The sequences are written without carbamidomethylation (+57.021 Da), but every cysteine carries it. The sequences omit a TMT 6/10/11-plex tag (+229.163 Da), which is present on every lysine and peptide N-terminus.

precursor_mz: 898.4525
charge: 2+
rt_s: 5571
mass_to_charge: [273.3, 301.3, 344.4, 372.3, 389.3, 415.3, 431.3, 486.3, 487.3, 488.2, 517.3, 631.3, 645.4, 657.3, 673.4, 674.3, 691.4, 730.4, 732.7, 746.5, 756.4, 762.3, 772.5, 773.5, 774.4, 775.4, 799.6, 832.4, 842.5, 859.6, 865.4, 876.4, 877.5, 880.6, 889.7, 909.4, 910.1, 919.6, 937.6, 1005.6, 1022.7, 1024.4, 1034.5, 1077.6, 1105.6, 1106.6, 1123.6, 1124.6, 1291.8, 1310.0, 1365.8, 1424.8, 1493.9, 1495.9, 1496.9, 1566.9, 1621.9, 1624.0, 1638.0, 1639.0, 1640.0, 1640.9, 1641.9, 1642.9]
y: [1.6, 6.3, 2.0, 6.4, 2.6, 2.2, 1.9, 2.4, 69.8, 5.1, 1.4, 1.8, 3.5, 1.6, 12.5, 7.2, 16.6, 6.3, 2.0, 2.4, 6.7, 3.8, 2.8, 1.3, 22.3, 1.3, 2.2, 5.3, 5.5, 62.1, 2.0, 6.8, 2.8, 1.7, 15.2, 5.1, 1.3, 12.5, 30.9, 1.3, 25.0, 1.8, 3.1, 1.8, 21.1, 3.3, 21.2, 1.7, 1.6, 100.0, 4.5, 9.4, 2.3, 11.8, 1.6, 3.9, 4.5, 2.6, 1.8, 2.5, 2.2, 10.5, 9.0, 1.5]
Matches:
* AADWTYPAPYQQR [very high]
Monoisotopic mass: 1794.8892 Da
Precursor mass error: +0.7 ppm
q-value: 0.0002
Taxon: Paratrimastix pyriformis
Measured neutral mass: 1794.890 Da
Stretches of unproven order: P9-Y10
Peaks accounted for: 431.3 -> y3, 691.4 -> y5, 762.3 -> y6, 859.6 -> y7, 1022.7 -> y8, 1123.6 -> y9, 1310.0 -> y10, 1424.8 -> y11, 1495.9 -> y12, 301.3 -> b1, 372.3 -> b2, 487.3 -> b3, 673.4 -> b4, 774.4 -> b5, 937.6 -> b6, 1034.5 -> b7, 1105.6 -> b8, 1365.8 -> b10, 1493.9 -> b11, 1621.9 -> b12, 842.5 -> y7-NH3, 756.4 -> b5-H2O, 919.6 -> b6-H2O, 344.4 -> a2, 645.4 -> a4, 746.5 -> a5, 889.7 -> precursor-H2O²⁺, 488.2 -> b3 isotope, 775.4 -> b5 isotope, 1124.6 -> y9 isotope, 1496.9 -> y12 isotope

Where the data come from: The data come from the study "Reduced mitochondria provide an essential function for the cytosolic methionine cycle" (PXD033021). Material from Paratrimastix pyriformis was analysed. Experimental condition: material: cells; tmt channels: differential centrifugation subcellular fractions (LOPIT). The protein sample was treated with trypsin for digestion. Instrument: Orbitrap Fusion, CID. Low-resolution MS/MS; allow 0.5 m/z on fragment masses.